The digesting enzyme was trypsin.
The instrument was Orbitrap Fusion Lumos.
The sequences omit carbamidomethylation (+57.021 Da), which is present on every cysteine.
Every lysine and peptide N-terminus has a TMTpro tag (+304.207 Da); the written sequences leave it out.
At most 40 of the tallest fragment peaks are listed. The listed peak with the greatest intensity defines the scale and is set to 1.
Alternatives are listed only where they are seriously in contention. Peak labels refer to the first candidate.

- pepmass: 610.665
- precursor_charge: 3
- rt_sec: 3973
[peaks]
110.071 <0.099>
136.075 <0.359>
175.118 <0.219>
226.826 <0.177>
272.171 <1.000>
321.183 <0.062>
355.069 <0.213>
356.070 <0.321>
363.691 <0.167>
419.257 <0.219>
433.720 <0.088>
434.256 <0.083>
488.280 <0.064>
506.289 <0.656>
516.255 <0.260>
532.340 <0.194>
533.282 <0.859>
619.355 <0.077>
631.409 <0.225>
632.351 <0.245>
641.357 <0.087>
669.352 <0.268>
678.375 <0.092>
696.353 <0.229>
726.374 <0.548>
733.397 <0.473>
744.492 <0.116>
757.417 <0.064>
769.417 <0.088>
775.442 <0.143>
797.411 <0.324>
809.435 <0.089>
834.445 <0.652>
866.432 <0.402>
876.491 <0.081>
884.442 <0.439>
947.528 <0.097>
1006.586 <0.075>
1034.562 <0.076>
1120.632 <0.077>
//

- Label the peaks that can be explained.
  175.12 y1 +R, 272.17 y2 +P, 419.26 b1 +N, 532.34 b2 +L, 631.41 b3 +V, 744.49 b4 +I, 1006.59 b6 +FD, 1120.63 b7 +N, 110.07 imm. H

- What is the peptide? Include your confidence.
  NLVIFDNHSVDPR (prob. 0.99)

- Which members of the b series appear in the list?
  b1, b2, b3, b4, b6 and b7.

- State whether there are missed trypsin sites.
  There are none.